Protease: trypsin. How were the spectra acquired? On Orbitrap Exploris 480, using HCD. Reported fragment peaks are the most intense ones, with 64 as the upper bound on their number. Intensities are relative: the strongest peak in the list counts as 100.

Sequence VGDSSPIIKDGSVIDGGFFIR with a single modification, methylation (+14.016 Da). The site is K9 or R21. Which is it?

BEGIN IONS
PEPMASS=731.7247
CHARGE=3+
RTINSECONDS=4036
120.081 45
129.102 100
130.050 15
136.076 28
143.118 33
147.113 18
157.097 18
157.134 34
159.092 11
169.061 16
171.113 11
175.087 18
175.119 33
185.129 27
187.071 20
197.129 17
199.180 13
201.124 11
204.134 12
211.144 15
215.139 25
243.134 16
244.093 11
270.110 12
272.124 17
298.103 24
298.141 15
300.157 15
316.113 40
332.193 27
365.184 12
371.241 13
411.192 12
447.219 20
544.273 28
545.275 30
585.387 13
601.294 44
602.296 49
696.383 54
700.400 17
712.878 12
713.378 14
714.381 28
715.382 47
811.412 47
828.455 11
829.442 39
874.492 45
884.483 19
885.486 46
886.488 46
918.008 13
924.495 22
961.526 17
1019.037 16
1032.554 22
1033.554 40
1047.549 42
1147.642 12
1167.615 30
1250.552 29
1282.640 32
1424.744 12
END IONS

The ions y1 at 175.119, y6 at 696.383 and y7 at 811.412 fit K9 and not R21. The modification is assigned to K9: VGDSSPIIK[Methyl]DGSVIDGGFFIR.

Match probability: 85%
Peaks accounted for: immonium F = 120.081, a2 = 129.102, b2 = 157.097, y1 = 175.119, b3 = 272.124, y6 = 696.383, y13^2 = 712.878, y13^2 13C = 713.378, y7 = 811.412, y16^2 = 874.492, y17^2 = 918.008, y8 = 924.495, y18^2 = 961.526, y19^2 = 1019.037, y20^2 = 1047.549, y11 = 1167.615, y12 = 1282.640, y13 = 1424.744